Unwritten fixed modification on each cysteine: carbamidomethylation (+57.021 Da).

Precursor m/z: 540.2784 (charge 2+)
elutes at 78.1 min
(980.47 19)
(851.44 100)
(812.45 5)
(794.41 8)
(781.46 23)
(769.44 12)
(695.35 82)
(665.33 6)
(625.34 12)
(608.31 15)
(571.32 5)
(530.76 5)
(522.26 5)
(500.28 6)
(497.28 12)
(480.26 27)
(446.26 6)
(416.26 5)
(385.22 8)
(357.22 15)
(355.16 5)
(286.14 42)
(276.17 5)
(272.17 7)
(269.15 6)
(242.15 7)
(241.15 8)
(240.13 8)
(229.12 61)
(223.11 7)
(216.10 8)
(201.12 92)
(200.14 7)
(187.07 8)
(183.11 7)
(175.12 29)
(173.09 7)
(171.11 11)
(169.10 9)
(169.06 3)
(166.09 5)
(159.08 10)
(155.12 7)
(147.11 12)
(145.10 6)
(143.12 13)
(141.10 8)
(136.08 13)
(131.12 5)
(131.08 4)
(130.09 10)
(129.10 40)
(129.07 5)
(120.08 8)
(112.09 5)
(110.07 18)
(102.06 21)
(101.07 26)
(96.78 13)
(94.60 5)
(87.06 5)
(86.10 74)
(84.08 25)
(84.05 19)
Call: VEGVSQGFTR
Confidence in the match: 0.99
Chemical formula: C46H74N14O16
Calculated mass: 1078.5407 Da
Precursor mass error: +1.4 ppm
Intensity explained: 55%
Measured neutral mass: 1078.542 Da
Termini: one end was not made by the enzyme
Assignments: 84.05 (immonium E-H2O), 101.07 (immonium Q), 102.06 (immonium E), 112.09 (immonium R-NH3), 120.08 (immonium F), 159.08 (internal EG-CO), 169.06 (internal EG-H2O), 175.12 (y1), 187.07 (internal EG), 201.12 (a2), 216.10 (internal SQ), 229.12 (b2), 276.17 (y2), 286.14 (b3), 480.26 (y4), 608.31 (y5), 695.35 (y6), 794.41 (y7), 851.44 (y8), 980.47 (y9)

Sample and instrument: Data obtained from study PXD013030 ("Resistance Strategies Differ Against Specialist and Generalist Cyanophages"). Sample conditions: organism: Synechococcus; treatment: cyanophage infection. Proteins were subjected to digestion with trypsin. MS/MS on Q Exactive, fragmentation by HCD.